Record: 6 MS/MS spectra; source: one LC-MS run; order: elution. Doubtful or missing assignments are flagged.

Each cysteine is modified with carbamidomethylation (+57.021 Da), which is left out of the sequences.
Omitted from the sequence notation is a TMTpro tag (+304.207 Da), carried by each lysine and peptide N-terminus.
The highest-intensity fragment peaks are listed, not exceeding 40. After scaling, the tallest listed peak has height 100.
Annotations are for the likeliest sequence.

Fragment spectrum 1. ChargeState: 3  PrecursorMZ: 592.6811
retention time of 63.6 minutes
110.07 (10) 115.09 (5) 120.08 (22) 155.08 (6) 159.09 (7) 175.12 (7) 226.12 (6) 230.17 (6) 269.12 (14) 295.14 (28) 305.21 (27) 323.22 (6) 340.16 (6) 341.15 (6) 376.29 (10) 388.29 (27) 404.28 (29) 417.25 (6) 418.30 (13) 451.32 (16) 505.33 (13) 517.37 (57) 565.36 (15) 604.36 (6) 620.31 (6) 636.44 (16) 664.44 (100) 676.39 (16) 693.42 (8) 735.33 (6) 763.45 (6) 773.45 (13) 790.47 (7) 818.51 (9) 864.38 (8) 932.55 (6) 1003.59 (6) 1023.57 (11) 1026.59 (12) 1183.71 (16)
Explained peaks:
451.32: y1
565.36: y2
676.39: y3
773.45: y4
404.28: b1
517.37: b2
664.44: b3
818.51: b5
932.55: b6
1003.59: b7
376.29: a1
636.44: a3
155.08: internal PG
269.12: internal PGN
340.16: internal PGNA
120.08: imm F
305.21: cleaved tag
Potential peptides:
#1 VLFPGNAPQ(-17.03)NK (confidence 45%)
#2 VLFPGN(-17.03)APQNK (confidence 10%)
Measured neutral mass: 1775.021 Da

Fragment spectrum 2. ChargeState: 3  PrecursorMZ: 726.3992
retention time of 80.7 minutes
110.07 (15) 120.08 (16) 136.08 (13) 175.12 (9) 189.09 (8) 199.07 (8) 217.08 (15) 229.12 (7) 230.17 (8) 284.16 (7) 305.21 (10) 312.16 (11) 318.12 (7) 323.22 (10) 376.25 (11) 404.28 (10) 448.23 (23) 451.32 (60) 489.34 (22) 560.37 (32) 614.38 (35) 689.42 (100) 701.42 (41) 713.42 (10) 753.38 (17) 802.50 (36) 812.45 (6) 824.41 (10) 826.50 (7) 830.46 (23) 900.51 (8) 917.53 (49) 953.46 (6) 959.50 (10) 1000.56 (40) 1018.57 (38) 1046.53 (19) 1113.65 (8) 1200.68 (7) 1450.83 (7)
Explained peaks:
451.32: y1
614.38: y2
701.42: y3
830.46: y4
959.50: y5
1046.53: y6
376.25: b1
489.34: b2
560.37: b3
689.42: b4
802.50: b5
917.53: b6
1018.57: b7
812.45: y4-H2O
1000.56: b7-H2O
1113.65: b8-H2O
1200.68: b9-H2O
189.09: internal DT-CO
199.07: internal DT-H2O
217.08: internal DT
229.12: internal LD
136.08: imm Y
305.21: cleaved tag
Potential peptides:
#1 AIAELDTLSEESYK (confidence 99%)
Mass error: -0.1 ppm; Measured neutral mass: 2176.176 Da; Specificity: one end was not made by the enzyme

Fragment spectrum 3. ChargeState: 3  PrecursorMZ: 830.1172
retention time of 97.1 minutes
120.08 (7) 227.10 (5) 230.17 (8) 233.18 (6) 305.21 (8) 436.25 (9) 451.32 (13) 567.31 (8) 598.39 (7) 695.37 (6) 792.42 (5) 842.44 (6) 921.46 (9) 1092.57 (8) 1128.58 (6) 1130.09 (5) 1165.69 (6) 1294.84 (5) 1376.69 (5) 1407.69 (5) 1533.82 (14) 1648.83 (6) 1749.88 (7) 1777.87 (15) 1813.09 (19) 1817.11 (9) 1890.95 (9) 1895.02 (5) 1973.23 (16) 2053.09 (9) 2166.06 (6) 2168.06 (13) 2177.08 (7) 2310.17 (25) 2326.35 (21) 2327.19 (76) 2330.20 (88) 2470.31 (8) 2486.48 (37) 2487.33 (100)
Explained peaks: no ion series assigned
Potential peptides: unidentified
Measured neutral mass: 2487.330 Da

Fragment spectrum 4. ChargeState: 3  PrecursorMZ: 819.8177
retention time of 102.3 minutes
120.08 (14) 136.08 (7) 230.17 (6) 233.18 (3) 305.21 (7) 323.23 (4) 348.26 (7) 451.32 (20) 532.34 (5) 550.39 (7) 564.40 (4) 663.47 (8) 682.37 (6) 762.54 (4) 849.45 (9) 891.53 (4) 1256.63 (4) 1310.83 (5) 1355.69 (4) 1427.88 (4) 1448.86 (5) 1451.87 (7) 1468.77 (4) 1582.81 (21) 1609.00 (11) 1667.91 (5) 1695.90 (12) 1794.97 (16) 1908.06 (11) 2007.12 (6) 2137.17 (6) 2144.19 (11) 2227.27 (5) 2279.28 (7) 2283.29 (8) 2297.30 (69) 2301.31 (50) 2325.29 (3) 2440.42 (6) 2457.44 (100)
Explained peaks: no ion series assigned
Potential peptides: no confident match
Measured neutral mass: 2456.431 Da

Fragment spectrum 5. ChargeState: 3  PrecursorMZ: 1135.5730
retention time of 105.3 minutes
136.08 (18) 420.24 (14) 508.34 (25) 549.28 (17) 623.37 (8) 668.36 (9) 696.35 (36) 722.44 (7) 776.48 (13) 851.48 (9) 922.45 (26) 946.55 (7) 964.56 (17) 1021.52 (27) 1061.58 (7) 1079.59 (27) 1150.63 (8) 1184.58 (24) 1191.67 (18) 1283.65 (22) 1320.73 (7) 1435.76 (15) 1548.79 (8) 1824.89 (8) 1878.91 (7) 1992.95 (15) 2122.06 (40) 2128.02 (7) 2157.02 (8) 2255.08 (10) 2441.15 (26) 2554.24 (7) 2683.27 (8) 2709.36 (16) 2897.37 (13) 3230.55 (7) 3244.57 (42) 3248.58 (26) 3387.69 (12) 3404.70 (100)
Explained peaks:
508.34: y2
623.37: y3
722.44: y4
851.48: y5
964.56: y6
1079.59: y7
1150.63: y8
1824.89: y13
2122.06: y16
2709.36: y21
420.24: b1
549.28: b2
696.35: b3
922.45: b5
1021.52: b6
1184.58: b7
1283.65: b8
1878.91: b13
1992.95: b14
2255.08: b16
2441.15: b18
2554.24: b19
2683.27: b20
2897.37: b22
946.55: y6-H2O
1061.58: y7-H2O
668.36: a3
3404.70: parent
136.08: imm Y
Potential peptides:
#1 DEFPEVYVPTVFENYVADIEVDGK with a sodium ion in place of a proton (+21.982 Da); the site is not settled (confidence 90%)
Measured neutral mass: 3403.697 Da

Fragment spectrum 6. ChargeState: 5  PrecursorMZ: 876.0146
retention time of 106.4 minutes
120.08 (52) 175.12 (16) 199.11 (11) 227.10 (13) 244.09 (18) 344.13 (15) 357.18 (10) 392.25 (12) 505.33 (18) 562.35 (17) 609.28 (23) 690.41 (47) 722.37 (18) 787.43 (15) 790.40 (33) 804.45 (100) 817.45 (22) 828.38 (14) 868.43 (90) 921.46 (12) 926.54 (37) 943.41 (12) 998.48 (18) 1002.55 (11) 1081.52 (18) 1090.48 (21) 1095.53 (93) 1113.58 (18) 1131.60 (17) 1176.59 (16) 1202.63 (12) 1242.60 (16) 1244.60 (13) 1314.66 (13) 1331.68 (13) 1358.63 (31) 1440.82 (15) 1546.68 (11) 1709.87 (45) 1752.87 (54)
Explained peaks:
175.12: y1
609.28: y5
722.37: y6
998.48: y8
1095.53: y9
1242.60: y10
392.25: b1
505.33: b2
562.35: b3
690.41: b4
804.45: b5
1002.55: b7
1131.60: b8
1202.63: b9
1331.68: b10
787.43: b5-NH3
1113.58: b8-H2O
1314.66: b10-NH3
199.11: internal PT
227.10: internal PE
244.09: internal QD
357.18: internal LQD
120.08: imm F
Potential peptides:
#1 SLGQNPTEAELQDMINEVDADGN(+0.98)GTIDFPEFLTMMAR selected as M+1 (confidence 70%)
#2 SLGQNPTEAELQDMIN(+0.98)EVDADGNGTIDFPEFLTMMAR selected as M+1 (confidence 15%)
Measured neutral mass: 4375.037 Da (M+1 peak)

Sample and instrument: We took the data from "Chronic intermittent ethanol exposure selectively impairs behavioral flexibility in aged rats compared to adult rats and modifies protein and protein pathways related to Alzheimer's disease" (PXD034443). Sample organism: Rattus norvegicus. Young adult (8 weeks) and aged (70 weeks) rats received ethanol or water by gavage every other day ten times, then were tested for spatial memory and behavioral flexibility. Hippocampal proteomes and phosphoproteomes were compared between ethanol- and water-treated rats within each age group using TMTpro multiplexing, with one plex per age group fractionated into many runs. Sample conditions: material: hippocampus; time: aged (70 weeks old at start); tmt mix: ethanol gavage and water gavage rats; fraction: 19. Protein cleavage by trypsin. Data were collected on Q Exactive HF.